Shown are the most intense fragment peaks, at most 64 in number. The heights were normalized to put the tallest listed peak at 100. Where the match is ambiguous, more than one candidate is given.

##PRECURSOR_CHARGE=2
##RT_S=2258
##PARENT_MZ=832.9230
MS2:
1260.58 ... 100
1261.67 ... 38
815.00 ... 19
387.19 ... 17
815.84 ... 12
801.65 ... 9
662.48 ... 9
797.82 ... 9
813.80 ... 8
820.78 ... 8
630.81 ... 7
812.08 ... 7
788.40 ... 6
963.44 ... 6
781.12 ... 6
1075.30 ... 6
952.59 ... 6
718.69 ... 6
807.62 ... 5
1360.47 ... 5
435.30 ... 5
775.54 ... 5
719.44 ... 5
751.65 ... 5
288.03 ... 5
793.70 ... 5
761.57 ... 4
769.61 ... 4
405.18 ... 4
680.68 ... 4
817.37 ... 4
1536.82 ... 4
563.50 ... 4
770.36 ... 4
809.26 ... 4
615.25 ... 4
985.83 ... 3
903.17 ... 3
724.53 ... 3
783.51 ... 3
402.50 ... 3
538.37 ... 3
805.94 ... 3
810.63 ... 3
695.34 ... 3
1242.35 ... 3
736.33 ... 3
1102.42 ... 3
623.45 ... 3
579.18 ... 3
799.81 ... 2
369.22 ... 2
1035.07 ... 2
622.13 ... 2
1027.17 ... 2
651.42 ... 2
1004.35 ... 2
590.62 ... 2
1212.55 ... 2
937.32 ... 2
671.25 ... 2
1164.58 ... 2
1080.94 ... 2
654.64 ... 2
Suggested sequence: M(ox)ASVPEADSVVQFLR
Match confidence: secure, 99%
Alternative assignments: none close
Mods: oxidation on M1; Elemental formula: C72H117N19O24S; Calculated mass: 1663.8240 Da; Precursor mass error: +4.5 ppm; Share of listed intensity explained: 47%; Backbone bonds with an ion: 7 of 14; Observed mass: 1663.831 Da
Peaks accounted for: 435.30 y3, 662.48 y5, 761.57 y6, 963.44 y8, 1260.58 y11, 630.81 y11++, 405.18 b4, 817.37 b8, 1102.42 b11, 387.19 b4-H2O, 1212.55 b12-H2O, 1360.47 b13-NH3, 1261.67 y11 iso1

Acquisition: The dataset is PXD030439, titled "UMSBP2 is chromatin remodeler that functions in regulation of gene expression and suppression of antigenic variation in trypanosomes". Sample source (organism): Trypanosoma brucei. Experimental condition: material: cell lysate; treatment: affinity pull-down with TbUMSBP2 bait; extract: high-salt eluate, SDS-PAGE gel band, tryptic digest. Protein cleavage by trypsin. Acquisition: CID on LTQ Orbitrap. Fragment masses are of low resolution, good to about 0.5 m/z.